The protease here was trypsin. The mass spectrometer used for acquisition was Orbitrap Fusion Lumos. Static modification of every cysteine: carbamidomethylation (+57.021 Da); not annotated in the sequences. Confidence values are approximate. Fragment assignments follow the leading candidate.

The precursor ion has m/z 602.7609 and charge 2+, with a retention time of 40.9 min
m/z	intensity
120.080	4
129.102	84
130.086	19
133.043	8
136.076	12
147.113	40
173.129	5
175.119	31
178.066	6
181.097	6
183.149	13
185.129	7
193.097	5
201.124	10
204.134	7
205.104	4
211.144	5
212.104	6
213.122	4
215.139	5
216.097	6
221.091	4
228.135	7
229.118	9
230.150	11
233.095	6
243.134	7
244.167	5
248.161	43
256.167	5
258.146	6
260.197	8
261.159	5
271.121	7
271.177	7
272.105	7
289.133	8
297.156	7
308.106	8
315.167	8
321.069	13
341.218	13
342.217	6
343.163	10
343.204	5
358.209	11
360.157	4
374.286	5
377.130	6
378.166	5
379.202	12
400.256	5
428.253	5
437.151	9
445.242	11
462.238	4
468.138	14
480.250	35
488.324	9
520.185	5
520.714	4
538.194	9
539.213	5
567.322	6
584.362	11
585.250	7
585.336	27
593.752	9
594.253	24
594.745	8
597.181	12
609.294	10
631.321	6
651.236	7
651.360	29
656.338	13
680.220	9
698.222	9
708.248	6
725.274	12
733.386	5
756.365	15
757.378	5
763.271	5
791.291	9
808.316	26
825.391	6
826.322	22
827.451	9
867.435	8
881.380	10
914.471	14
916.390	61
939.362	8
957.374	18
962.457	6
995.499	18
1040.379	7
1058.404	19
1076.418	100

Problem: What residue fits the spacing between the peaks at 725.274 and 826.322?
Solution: The distance between the peaks is 101.048, which fits the residue mass of threonine (T), 101.048.

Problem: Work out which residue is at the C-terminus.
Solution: Lysine, K.

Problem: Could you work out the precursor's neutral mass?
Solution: It comes to 1203.507 Da, via (m/z − 1.00728) × 2.

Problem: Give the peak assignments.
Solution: 147.113: y1 +K | 248.161: y2 +T | 379.202: y3 +M | 480.250: y4 +T | 609.294: y5 +E | 756.365: y6 +F | 916.390: y7 +C | 1076.418: y8 +C | 289.133: b2 +KC | 725.274: b5 +CFE | 826.322: b6 +T | 1058.404: b8 +MT | 129.102: y1-H2O | 130.086: y1-NH3 | 230.150: y2-H2O | 462.238: y4-H2O | 271.121: b2-H2O | 272.105: b2-NH3 | 708.248: b5-NH3 | 808.316: b6-H2O | 939.362: b7-H2O | 593.752: p-H2O^2 | 594.253: p-NH3^2 | 233.095: internal-TM | 308.106: internal-CF | 321.069: internal-CC | 360.157: internal-FET-H2O | 378.166: internal-FET | 437.151: internal-CFE | 468.138: internal-CCF | 538.194: internal-CFET | 597.181: internal-CCFE | 120.080: imm F | 133.043: imm C(cam)

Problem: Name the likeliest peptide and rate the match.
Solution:
- KCCFETMTK, secure, 99%